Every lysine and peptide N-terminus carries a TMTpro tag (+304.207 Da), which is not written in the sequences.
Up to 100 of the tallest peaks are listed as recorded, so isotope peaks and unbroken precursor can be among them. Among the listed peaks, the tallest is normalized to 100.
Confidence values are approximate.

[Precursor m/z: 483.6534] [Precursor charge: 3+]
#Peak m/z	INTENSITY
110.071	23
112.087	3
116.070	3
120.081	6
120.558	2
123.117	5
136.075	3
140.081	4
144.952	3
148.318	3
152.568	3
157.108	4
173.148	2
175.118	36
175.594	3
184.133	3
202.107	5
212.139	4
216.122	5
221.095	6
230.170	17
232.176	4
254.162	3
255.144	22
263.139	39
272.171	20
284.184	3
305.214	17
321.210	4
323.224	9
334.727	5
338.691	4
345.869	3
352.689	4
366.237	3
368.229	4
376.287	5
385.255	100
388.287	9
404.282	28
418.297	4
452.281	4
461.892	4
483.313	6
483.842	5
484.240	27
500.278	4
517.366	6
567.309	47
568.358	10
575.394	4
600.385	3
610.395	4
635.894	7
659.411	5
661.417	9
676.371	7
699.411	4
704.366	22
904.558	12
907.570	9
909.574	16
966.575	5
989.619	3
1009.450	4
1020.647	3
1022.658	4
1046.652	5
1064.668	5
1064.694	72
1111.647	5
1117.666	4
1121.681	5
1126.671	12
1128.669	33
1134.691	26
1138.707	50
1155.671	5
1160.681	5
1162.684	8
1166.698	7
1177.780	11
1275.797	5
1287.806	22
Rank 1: VLKDLPR (prob. 99%)
Molecular formula: C54[13C]14H119N13[15N]4O16; Share of listed intensity explained: 36%; Bond coverage: 6 of 6; Neutral mass: 1447.938 Da; Order taken from the database: none
Peak labels:
* 175.118 = y1
* 272.171 = y2
* 385.255 = y3
* 500.278 = y4
* 404.282 = b1
* 517.366 = b2
* 1064.694 = b4
* 1177.780 = b5
* 157.108 = y1-18
* 254.162 = y2-18
* 255.144 = y2-17
* 368.229 = y3-17
* 376.287 = a1
* 661.417 = internal LKD
* 112.087 = imm(R-17)
* 305.214 = tag ion

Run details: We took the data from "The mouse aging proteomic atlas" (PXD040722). The sample under study is from Mus musculus. Sample conditions: strain: C57BL/6J; genotype: wild type; mixed in run: ages 6, 15, 24 and 30 months. The proteins underwent trypsin digestion. Instrument used: Orbitrap Fusion Lumos.